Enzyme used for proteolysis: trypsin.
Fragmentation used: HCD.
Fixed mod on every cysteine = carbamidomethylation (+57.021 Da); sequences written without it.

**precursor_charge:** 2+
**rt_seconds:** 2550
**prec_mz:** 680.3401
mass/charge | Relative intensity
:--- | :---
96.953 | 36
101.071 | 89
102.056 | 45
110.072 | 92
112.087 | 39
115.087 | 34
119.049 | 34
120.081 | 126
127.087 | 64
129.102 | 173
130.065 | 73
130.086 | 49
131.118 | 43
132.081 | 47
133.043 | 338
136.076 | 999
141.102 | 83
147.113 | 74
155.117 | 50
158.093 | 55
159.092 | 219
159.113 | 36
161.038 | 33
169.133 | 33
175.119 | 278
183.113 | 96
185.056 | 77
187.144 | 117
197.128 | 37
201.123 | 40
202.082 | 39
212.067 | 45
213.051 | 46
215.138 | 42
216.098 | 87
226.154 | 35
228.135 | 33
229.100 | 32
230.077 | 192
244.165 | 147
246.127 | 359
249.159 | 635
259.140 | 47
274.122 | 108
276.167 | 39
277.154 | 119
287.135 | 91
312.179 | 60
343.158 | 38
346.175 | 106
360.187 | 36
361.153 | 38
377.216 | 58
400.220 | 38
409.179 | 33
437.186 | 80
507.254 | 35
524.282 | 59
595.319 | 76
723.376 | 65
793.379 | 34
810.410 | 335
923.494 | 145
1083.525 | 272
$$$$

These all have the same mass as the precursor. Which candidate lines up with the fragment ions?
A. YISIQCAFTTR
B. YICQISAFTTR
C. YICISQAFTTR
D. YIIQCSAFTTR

Candidate C: YICISQAFTTR. For the b and y ions, the match counts are 7 for A, 9 for B, 11 for C and 7 for D.

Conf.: 99%
Annotated peaks: 175.119 -> y1 | 276.167 -> y2 | 377.216 -> y3 | 524.282 -> y4 | 595.319 -> y5 | 723.376 -> y6 | 810.410 -> y7 | 923.494 -> y8 | 1083.525 -> y9 | 277.154 -> b2 | 437.186 -> b3 | 158.093 -> y1-NH3 | 360.187 -> y3-NH3 | 507.254 -> y4-NH3 | 793.379 -> y7-NH3 | 249.159 -> a2 | 183.113 -> internal IS-H2O | 201.123 -> internal IS | 216.098 -> internal SQ | 246.127 -> internal IC-CO | 274.122 -> internal IC | 287.135 -> internal SQA | 361.153 -> internal CIS | 400.220 -> internal ISQA | 101.071 -> imm Q | 112.087 -> imm R-NH3 | 120.081 -> imm F | 133.043 -> imm C(cam) | 136.076 -> imm Y